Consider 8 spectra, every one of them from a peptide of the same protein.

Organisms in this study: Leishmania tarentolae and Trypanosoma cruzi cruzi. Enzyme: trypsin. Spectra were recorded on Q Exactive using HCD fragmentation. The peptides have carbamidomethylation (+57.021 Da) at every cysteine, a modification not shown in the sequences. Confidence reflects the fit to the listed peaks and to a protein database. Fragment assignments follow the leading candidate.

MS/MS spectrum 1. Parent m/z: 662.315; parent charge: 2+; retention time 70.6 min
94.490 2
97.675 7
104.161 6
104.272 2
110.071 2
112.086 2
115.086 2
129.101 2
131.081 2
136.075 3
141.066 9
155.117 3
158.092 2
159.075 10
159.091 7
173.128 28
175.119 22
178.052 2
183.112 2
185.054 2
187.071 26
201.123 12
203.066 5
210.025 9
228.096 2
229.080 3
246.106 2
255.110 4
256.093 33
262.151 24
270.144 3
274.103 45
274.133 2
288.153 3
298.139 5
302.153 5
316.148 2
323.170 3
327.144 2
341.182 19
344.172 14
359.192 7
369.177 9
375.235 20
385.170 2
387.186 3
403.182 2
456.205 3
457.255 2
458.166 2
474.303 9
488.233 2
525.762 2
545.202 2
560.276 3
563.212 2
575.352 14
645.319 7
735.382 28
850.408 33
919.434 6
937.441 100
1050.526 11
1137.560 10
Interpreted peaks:
m/z 112.086: imm(R-NH3)
m/z 158.092: y1-NH3+
m/z 159.075: a2+
m/z 173.128: SL-CO internal
m/z 175.119: y1+
m/z 183.112: SL-H2O internal
m/z 185.054: DS-H2O internal
m/z 187.071: b2+
m/z 201.123: SL internal
m/z 203.066: DS internal
m/z 246.106: a3+
m/z 256.093: b3-H2O+
m/z 262.151: y2+
m/z 270.144: SLS-H2O internal
m/z 274.103: b3+
m/z 288.153: SLS internal
m/z 298.139: DSL-H2O internal
m/z 316.148: DSL internal
m/z 359.192: y6-H2O++
m/z 369.177: b4-H2O+
m/z 375.235: y3+
m/z 387.186: b4+
m/z 403.182: DSLS internal
m/z 456.205: b5-H2O+
m/z 474.303: y4+
m/z 525.762: y9++
m/z 560.276: y10-H2O++
m/z 575.352: y5+
m/z 735.382: y6+
m/z 850.408: y7+
m/z 919.434: y8-H2O+
m/z 937.441: y8+
m/z 1050.526: y9+
m/z 1137.560: y10+
Candidates:
#1 ADSLSDCTVISR - 0.99

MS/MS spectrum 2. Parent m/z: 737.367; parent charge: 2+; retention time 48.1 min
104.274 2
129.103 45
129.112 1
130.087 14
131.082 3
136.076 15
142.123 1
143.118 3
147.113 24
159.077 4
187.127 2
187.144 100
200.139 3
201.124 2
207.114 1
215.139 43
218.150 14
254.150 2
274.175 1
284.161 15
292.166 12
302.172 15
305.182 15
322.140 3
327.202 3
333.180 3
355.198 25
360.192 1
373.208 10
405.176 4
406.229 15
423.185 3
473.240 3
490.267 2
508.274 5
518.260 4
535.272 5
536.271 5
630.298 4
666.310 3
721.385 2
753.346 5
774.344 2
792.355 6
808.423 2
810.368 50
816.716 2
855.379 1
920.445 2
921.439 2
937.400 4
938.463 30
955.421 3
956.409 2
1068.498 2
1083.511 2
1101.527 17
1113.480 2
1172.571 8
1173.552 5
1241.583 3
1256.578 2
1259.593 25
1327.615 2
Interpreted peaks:
m/z 129.103: y1-H2O+
m/z 130.087: y1-NH3+
m/z 131.082: SA-CO internal
m/z 136.076: imm(Y)
m/z 147.113: y1+
m/z 159.077: SA internal
m/z 187.144: a2+
m/z 200.139: y2-H2O+
m/z 201.124: y2-NH3+
m/z 215.139: b2+
m/z 218.150: y2+
m/z 274.175: a3+
m/z 284.161: b3-H2O+
m/z 292.166: YK internal
m/z 302.172: b3+
m/z 305.182: y3+
m/z 322.140: SAY internal
m/z 355.198: b4-H2O+
m/z 373.208: b4+
m/z 406.229: y4+
m/z 508.274: a5+
m/z 518.260: b5-H2O+
m/z 535.272: y5+
m/z 536.271: b5+
m/z 630.298: y12++
m/z 666.310: y6+
m/z 721.385: b7+
m/z 753.346: y7+
m/z 792.355: y8-H2O+
m/z 808.423: b8+
m/z 810.368: y8+
m/z 920.445: y9-H2O+
m/z 938.463: y9+
m/z 1068.498: b10+
m/z 1083.511: y10-H2O+
m/z 1101.527: y10+
m/z 1172.571: y11+
m/z 1241.583: y12-H2O+
m/z 1256.578: b12+
m/z 1259.593: y12+
m/z 1327.615: b13+
Candidates:
#1 TLSAYKGSMETSAK - 0.99

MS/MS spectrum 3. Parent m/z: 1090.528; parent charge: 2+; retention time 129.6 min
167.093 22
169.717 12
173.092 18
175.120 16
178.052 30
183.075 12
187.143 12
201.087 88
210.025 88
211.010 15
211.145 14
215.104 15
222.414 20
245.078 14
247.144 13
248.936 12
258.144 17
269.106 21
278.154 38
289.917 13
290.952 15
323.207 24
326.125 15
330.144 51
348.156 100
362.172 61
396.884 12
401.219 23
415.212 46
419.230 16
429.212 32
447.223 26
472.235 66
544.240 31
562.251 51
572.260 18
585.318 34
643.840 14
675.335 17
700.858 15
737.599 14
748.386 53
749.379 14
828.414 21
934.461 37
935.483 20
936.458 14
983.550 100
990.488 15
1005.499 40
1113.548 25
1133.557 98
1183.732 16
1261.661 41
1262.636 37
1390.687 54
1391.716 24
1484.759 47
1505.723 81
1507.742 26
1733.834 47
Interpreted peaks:
m/z 173.092: a2+
m/z 183.075: b2-H2O+
m/z 201.087: b2+
m/z 215.104: VD internal
m/z 245.078: DE internal
m/z 247.144: FV internal
m/z 258.144: EK internal
m/z 269.106: HM internal
m/z 278.154: y2+
m/z 330.144: b3-H2O+
m/z 348.156: b3+
m/z 362.172: FVD internal
m/z 415.212: y3+
m/z 419.230: a4+
m/z 429.212: b4-H2O+
m/z 447.223: b4+
m/z 472.235: y4+
m/z 544.240: b5-H2O+
m/z 562.251: b5+
m/z 585.318: y5+
m/z 675.335: b6+
m/z 748.386: y6+
m/z 934.461: y7+
m/z 990.488: y17++
m/z 1005.499: y8+
m/z 1133.557: y10+
m/z 1261.661: y11+
m/z 1390.687: y12+
m/z 1505.723: y13+
m/z 1733.834: y15+
Candidates:
#1 EAFVDIDEKGAAWYLGHMK - 0.99

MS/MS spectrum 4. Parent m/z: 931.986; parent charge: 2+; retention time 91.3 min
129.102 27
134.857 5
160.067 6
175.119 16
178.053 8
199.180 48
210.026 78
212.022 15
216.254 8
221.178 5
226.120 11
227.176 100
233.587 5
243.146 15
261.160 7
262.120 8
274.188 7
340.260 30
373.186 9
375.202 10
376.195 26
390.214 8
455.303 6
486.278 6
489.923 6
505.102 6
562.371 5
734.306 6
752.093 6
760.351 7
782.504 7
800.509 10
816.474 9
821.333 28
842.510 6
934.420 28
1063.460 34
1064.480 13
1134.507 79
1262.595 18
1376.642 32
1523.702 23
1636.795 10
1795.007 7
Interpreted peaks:
m/z 175.119: y1+
m/z 199.180: a2+
m/z 227.176: b2+
m/z 243.146: NK internal
m/z 261.160: IF internal
m/z 262.120: FN internal
m/z 340.260: b3+
m/z 375.202: IFN internal
m/z 376.195: y3+
m/z 390.214: FNK internal
m/z 734.306: y6+
m/z 782.504: b7-H2O+
m/z 800.509: b7+
m/z 821.333: y7+
m/z 934.420: y8+
m/z 1063.460: y9+
m/z 1134.507: y10+
m/z 1262.595: y11+
m/z 1376.642: y12+
m/z 1523.702: y13+
m/z 1636.795: y14+
Candidates:
#1 LIIFNKAELSNEDSNR - 0.99

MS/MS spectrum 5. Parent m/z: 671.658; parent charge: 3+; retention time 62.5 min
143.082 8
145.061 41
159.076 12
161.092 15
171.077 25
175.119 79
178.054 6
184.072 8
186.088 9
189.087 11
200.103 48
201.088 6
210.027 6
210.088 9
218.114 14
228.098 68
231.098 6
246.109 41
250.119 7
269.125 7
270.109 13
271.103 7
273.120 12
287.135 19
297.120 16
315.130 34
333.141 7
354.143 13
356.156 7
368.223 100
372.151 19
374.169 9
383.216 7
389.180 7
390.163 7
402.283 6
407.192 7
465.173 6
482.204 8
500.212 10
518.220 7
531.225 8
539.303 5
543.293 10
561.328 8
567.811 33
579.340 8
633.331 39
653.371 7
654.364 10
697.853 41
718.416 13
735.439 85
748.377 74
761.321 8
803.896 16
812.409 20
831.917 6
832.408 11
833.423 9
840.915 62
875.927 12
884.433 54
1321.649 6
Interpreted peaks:
m/z 145.061: b2+
m/z 159.076: GT internal
m/z 161.092: TS-CO internal
m/z 171.077: TS-H2O internal
m/z 175.119: y1+
m/z 186.088: GQ internal
m/z 189.087: TS internal
m/z 218.114: a3+
m/z 228.098: b3-H2O+
m/z 231.098: TE internal
m/z 246.109: b3+
m/z 269.125: GQT-H2O internal
m/z 273.120: SGQ internal
m/z 287.135: GQT internal
m/z 315.130: b4-H2O+
m/z 333.141: b4+
m/z 368.223: y6++
m/z 372.151: b5-H2O+
m/z 374.169: TSGQ internal
m/z 383.216: y3+
m/z 390.163: b5+
m/z 500.212: b6-H2O+
m/z 518.220: b6+
m/z 539.303: y9++
m/z 561.328: PVRAH internal
m/z 567.811: y10++
m/z 633.331: y11++
m/z 697.853: y12++
m/z 718.416: y6-NH3+
m/z 735.439: y6+
m/z 748.377: y13++
m/z 803.896: y14-NH3++
m/z 812.409: y14++
m/z 831.917: y15-H2O++
m/z 832.408: y15-NH3++
m/z 840.915: y15++
m/z 875.927: y16-NH3++
m/z 884.433: y16++
Candidates:
#1 SGTSGQTEMGNLDPVRAHR - 0.99

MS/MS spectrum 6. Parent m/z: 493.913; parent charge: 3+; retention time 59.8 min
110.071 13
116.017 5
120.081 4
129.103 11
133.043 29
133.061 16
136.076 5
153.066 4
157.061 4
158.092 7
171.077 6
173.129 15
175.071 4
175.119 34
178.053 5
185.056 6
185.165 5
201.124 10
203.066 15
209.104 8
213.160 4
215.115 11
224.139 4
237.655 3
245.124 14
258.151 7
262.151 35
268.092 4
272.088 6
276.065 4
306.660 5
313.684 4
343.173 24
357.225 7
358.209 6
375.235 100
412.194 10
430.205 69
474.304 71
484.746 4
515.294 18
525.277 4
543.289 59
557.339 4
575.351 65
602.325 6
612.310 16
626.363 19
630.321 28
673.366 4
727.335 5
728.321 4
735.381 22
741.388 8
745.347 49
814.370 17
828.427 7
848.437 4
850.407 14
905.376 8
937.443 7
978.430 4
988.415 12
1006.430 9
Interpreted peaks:
m/z 133.043: imm(C(cam))
m/z 158.092: y1-NH3+
m/z 173.129: SL-CO internal
m/z 175.071: DS-CO internal
m/z 175.119: y1+
m/z 185.056: DS-H2O internal
m/z 185.165: VI-CO internal
m/z 201.124: SL internal
m/z 203.066: DS internal
m/z 213.160: VI internal
m/z 237.655: y4++
m/z 245.124: y2-NH3+
m/z 262.151: y2+
m/z 276.065: DC internal
m/z 306.660: b6-H2O++
m/z 343.173: b3+
m/z 357.225: y3-H2O+
m/z 358.209: y3-NH3+
m/z 375.235: y3+
m/z 412.194: b4-H2O+
m/z 430.205: b4+
m/z 474.304: y4+
m/z 515.294: a5+
m/z 525.277: b5-H2O+
m/z 543.289: b5+
m/z 557.339: y5-H2O+
m/z 575.351: y5+
m/z 602.325: a6+
m/z 612.310: b6-H2O+
m/z 630.321: b6+
m/z 727.335: b7-H2O+
m/z 728.321: b7-NH3+
m/z 735.381: y6+
m/z 745.347: b7+
m/z 850.407: y7+
m/z 905.376: b8+
m/z 937.443: y8+
m/z 978.430: a9+
m/z 988.415: b9-H2O+
m/z 1006.430: b9+
Candidates:
#1 RADSLSDCTVISR - 0.99

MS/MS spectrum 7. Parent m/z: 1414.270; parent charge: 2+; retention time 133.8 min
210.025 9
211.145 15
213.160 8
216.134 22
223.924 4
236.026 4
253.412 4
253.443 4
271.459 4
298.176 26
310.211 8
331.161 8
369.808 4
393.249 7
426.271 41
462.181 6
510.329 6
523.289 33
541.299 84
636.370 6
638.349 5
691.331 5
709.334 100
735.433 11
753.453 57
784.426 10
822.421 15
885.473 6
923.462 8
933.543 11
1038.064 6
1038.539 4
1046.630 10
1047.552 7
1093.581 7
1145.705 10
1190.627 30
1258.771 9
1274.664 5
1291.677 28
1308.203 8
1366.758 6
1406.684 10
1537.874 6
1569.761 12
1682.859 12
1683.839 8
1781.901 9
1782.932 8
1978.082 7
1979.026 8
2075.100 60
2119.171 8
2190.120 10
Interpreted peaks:
m/z 211.145: PL internal
m/z 213.160: b2+
m/z 216.134: SK internal
m/z 298.176: PLS internal
m/z 310.211: b3+
m/z 331.161: SKD internal
m/z 393.249: PPVV internal
m/z 426.271: PLSK internal
m/z 462.181: PGCF internal
m/z 510.329: b5+
m/z 541.299: PLSKD internal
m/z 638.349: PLSKDP internal
m/z 691.331: y6-H2O+
m/z 709.334: y6+
m/z 735.433: b7-H2O+
m/z 753.453: b7+
m/z 822.421: y7+
m/z 923.462: y8+
m/z 1038.064: y19++
m/z 1046.630: b10+
m/z 1093.581: y10+
m/z 1145.705: b11+
m/z 1190.627: y11+
m/z 1258.771: b12+
m/z 1274.664: y12-NH3+
m/z 1291.677: y12+
m/z 1308.203: y24++
m/z 1406.684: y13+
m/z 1569.761: y14+
m/z 1682.859: y15+
m/z 1781.901: y16+
m/z 2075.100: y19+
m/z 2119.171: b20+
m/z 2190.120: y20+
Candidates:
#1 LVPLSKDPPVVLYDTPGLTLPGCFTK - 0.99

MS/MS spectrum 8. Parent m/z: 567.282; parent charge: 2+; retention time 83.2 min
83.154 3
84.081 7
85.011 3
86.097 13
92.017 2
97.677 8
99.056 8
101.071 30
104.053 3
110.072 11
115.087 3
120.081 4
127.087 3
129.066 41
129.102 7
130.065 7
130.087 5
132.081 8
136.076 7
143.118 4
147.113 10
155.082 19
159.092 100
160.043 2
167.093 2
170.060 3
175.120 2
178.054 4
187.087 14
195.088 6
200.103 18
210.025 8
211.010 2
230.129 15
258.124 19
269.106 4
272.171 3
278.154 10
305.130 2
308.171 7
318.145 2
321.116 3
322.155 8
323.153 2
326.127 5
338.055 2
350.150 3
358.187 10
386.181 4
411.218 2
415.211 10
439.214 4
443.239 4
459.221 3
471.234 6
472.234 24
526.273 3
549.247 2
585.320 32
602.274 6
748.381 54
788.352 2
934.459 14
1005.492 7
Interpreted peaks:
m/z 84.081: imm(K-NH3)
m/z 86.097: imm(L/I)
m/z 101.071: a2+
m/z 104.053: imm(M)
m/z 110.072: imm(H)
m/z 129.066: b2+
m/z 129.102: y1-H2O+
m/z 130.087: y1-NH3+
m/z 136.076: imm(Y)
m/z 147.113: y1+
m/z 159.092: imm(W)
m/z 167.093: GH-CO internal
m/z 195.088: GH internal
m/z 200.103: b3+
m/z 230.129: AW-CO internal
m/z 258.124: AW internal
m/z 269.106: HM internal
m/z 278.154: y2+
m/z 308.171: LGH internal
m/z 322.155: WY-CO internal
m/z 326.127: GHM internal
m/z 350.150: WY internal
m/z 358.187: a4+
m/z 386.181: b4+
m/z 415.211: y3+
m/z 439.214: LGHM internal
m/z 459.221: y7-NH3++
m/z 471.234: YLGH internal
m/z 472.234: y4+
m/z 549.247: b5+
m/z 585.320: y5+
m/z 748.381: y6+
m/z 934.459: y7+
m/z 1005.492: y8+
Candidates:
#1 GAAWYLGHMK - 0.99

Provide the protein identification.
G domain-containing protein (LtaPh_3551800, A0A640KTU8, Leishmania tarentolae).

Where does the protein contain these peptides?
TLSAYKGSMETSAK (22-35), EAFVDIDEKGAAWYLGHMK (41-59), GAAWYLGHMK (50-59), LIIFNKAELSNEDSNR (102-117), LVPLSKDPPVVLYDTPGLTLPGCFTK (217-242), SGTSGQTEMGNLDPVRAHR (307-325), RADSLSDCTVISR (427-439), ADSLSDCTVISR (428-439).

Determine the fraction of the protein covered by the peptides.
107 of the 464 residues, or 23%.